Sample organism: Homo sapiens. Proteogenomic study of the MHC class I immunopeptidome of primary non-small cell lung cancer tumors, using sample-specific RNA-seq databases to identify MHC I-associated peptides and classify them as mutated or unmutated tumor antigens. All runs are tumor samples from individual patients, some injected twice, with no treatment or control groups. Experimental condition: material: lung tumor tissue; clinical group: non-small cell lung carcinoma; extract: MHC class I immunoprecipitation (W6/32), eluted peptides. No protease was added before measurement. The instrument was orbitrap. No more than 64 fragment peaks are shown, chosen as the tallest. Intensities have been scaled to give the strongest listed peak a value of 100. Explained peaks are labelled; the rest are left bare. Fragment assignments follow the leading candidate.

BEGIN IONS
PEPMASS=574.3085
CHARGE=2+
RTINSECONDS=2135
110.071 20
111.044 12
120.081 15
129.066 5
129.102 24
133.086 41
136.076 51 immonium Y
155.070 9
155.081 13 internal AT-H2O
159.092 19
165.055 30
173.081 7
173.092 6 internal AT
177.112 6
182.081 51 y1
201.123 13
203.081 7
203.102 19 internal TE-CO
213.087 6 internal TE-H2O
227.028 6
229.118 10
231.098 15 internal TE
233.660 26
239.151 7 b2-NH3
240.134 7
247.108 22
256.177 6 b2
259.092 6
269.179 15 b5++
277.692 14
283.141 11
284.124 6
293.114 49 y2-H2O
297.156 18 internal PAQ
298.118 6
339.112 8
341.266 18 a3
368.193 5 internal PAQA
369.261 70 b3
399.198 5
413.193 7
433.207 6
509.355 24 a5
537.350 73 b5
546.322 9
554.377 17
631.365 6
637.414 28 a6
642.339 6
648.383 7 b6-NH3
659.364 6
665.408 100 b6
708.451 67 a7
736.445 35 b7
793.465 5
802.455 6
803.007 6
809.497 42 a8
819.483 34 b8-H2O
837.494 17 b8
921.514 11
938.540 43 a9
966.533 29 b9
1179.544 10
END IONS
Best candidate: RVLPAQATEY 99%
Monoisotopic mass: 1146.6033 Da
Mass error: -0.8 ppm
Backbone bonds with an ion: 7 of 9
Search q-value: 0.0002
Protein's organism: Homo sapiens
Precursor neutral mass: 1146.602 Da
Order not shown by the fragments: R1-V2, P4-A5